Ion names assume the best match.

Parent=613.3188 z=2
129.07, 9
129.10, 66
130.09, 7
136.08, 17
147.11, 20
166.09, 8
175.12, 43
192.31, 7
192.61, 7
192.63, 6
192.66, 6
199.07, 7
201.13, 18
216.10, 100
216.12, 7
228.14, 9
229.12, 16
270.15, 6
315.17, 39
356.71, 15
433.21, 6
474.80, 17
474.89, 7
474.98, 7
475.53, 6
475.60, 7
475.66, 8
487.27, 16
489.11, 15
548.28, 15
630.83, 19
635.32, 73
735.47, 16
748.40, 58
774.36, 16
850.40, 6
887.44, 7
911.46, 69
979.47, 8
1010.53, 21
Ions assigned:
y1+ +R	175.12
y6+	548.28
y7+ +S	635.32
y8+ +I	748.40
y9+ +Y	911.46
y10+ +V	1010.53
b2+ +TN	216.10
b3+ +V	315.17
b2-NH3+	199.07
int. AG	129.07
int. IS	201.13
imm. Y	136.08
Top candidate: TNVYISSSAGAR
Confidence in the match: confident
Lower-ranked matches: nothing close
Mods: none
Chemical formula: C51H84N16O19
Precursor error: +10.7 ppm
Share of listed intensity explained: 58%
Backbone bonds with an ion: 6 of 11
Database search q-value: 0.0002
Measured neutral mass: 1224.623 Da
Order not shown by the fragments: T1-N2, S7-A11

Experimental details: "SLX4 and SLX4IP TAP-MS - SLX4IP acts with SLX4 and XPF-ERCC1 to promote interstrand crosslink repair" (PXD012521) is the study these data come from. This one is from Homo sapiens. Sample conditions: strain: HEK293T; material: cells; genotype: stable expression of C-terminal SFB-tagged SLX4IP; treatment: mitomycin C; dose: 100 ng/ml; time: 24 h; extract: tandem affinity purification (streptavidin and S-protein beads). Cleaved with trypsin. Fragment spectra were generated by HCD and measured on Q Exactive.